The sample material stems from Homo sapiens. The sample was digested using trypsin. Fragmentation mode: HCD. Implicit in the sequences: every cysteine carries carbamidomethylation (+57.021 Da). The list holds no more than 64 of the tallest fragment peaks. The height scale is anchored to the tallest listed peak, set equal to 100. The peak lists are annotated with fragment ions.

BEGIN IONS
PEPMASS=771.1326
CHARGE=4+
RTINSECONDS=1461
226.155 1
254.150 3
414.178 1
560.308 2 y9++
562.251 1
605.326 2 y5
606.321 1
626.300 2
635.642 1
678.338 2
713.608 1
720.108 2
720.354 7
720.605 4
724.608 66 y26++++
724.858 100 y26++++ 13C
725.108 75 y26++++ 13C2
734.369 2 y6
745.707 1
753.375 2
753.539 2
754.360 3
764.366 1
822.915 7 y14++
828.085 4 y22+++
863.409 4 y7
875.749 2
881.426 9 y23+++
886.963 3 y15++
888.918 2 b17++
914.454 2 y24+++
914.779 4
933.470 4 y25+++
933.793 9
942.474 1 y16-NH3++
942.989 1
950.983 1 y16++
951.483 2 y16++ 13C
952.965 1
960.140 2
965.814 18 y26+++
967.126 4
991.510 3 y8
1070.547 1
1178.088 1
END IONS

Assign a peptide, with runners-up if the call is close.
SVPGVCGASQTHQKPQNGEKKEESLTER (confident, 99%)